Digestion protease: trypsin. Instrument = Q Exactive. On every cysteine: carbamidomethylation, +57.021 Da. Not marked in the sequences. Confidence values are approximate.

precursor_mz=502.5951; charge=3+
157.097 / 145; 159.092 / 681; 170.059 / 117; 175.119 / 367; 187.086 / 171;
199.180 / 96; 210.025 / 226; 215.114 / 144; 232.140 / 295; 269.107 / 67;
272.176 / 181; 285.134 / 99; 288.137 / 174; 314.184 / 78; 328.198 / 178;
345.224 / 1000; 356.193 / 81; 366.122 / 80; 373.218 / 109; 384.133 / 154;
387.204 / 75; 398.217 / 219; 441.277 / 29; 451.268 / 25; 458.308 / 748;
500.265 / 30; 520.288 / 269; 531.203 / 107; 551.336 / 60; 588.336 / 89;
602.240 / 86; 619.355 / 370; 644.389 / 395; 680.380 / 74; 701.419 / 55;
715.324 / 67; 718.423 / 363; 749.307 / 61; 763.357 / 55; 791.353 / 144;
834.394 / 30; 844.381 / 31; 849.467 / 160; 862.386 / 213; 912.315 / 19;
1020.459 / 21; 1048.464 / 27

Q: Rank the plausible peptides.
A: LFHMDFAWILGR
Match probability: 99%
Other possibilities: none found

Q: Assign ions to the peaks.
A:
y3 345.22
y4 458.31
W immonium 159.09
y5 644.39
y1 175.12
y2 232.14
b3 398.22
b7 862.39
y3-NH3 328.20
internal HMD 384.13
y2-NH3 215.11
b6 791.35
internal FHMD 531.20
internal FH 285.13
y5-NH3++ 314.18
internal HM 269.11
a6 763.36
b7-H2O 844.38
a7 834.39
y4-NH3 441.28
b8 1048.46

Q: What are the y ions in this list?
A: y1, y2, y3, y4 and y5.